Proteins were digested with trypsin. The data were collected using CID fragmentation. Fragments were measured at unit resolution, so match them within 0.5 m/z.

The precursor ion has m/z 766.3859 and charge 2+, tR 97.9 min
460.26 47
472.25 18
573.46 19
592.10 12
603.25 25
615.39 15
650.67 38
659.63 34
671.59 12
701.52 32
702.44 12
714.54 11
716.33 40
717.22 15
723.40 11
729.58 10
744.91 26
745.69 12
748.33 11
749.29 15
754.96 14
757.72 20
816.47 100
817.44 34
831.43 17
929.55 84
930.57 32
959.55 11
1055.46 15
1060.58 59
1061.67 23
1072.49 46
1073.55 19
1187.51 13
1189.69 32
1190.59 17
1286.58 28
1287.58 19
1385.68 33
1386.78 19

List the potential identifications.
VDQEMLDQIDVVK [secure]

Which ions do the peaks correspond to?
460.26 is y4; 472.25 is b4; 573.46 is y5; 603.25 is b5; 659.63 is y11++; 701.52 is y6; 702.44 is y6 iso1; 716.33 is b6; 717.22 is b6 iso1; 757.72 is precursor-H2O++; 816.47 is y7; 817.44 is y7 iso1; 831.43 is b7; 929.55 is y8; 930.57 is y8 iso1; 959.55 is b8; 1055.46 is b9-NH3; 1060.58 is y9; 1061.67 is y9 iso1; 1072.49 is b9; 1073.55 is b9 iso1; 1187.51 is b10; 1189.69 is y10; 1190.59 is y10 iso1; 1286.58 is b11; 1287.58 is b11 iso1; 1385.68 is b12; 1386.78 is b12 iso1

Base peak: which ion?
mz=816.47; ion=y7; description=the last 7 residues (DQIDVVK), charge 1+